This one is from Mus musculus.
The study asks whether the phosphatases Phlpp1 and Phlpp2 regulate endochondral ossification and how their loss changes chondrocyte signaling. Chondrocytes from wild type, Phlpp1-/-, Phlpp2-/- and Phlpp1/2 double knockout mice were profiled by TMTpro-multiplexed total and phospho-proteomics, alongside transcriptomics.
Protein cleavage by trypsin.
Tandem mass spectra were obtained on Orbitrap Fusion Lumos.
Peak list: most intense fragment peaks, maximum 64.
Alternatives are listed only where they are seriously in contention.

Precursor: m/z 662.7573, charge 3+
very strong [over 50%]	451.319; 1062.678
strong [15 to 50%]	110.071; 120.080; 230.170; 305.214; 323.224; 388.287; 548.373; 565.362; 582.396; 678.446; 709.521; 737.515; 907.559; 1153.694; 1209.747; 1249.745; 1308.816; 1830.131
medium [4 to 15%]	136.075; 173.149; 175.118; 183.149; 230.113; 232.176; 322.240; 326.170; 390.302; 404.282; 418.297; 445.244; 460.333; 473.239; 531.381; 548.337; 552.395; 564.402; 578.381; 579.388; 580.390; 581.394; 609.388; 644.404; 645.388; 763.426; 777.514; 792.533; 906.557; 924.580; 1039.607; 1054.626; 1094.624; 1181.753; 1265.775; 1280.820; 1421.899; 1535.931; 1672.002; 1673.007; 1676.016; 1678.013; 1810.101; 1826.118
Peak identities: 451.319 = y1+ +K[TMTpro]; 565.362 = y2+ +N; 678.446 = y3+ +L; 777.514 = y4+ +V; 924.580 = y5+ +F; 1039.607 = y6+ +D; 1249.745 = y8+ +PI; 737.515 = b1+ +[TMTpro]-K[TMTpro]; 1062.678 = b4+ +PID; 1209.747 = b5+ +F; 1308.816 = b6+ +V; 1421.899 = b7+ +L; 1535.931 = b8+ +N; 548.337 = y2-NH3+; 907.559 = y5-NH3+; 709.521 = a1+; 1181.753 = a5+; 1280.820 = a6+; 326.170 = int(PID); 473.239 = int(PIDF); 120.080 = Imm-F; 305.214 = tag ion
Suggested sequence: [TMTpro]-K[TMTpro]PIDFVLNK[TMTpro]
Estimated probability: 0.99
Formula: C75[13C]21H159N15[15N]6O22 | Calculated mass: 1985.2495 Da | Mass error: +0.3 ppm | Share of listed intensity explained: 54% | Bonds covered: 7 of 8 | From protein: Zinc finger protein 800 (Znf800, Q0VEE6) | Residues: 561-569 | Measured neutral mass: 1985.250 Da